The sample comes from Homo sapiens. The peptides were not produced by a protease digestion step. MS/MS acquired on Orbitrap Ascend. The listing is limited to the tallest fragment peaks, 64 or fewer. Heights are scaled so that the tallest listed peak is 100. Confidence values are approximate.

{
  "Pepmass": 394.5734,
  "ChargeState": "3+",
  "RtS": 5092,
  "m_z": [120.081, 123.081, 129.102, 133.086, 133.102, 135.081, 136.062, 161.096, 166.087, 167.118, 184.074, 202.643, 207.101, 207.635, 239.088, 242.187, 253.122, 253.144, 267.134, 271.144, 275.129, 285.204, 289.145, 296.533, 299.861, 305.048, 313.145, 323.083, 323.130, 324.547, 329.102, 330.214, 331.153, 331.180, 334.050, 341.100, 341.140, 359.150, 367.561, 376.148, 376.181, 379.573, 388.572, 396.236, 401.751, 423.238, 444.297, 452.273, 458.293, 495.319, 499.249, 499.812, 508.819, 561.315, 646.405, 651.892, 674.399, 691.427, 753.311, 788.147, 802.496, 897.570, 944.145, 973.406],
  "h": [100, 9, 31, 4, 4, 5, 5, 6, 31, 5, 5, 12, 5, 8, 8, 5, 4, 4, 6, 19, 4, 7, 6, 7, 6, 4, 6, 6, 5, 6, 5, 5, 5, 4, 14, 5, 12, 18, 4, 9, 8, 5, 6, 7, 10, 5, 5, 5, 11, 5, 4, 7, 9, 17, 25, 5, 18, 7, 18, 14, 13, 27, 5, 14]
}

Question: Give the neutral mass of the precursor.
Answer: 1180.698 Da, the result of (m/z minus 1.00728) times 3.

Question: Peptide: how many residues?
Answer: Residues: 9.

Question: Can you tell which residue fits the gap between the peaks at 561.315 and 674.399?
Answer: The step is 113.084; leucine or isoleucine (L/I) has residue mass 113.084 and matches it.

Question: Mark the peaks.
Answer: y1 +F (166.087) | y2 +T (267.134) | b2 +RK (285.204) | b4 +FE (561.315) | b5 +I (674.399) | b6 +K (802.496) | b6²⁺ (401.751) | b7²⁺ +I (458.293) | b8²⁺ +T (508.819) | b3-H2O²⁺ (207.635) | b7-H2O (897.570) | b8-H2O²⁺ (499.812) | a5 (646.405) | precursor-H2O³⁺ (388.572) | int. IK (242.187) | imm. F (120.081)

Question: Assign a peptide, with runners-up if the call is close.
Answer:
  RKFEIKITF | 99%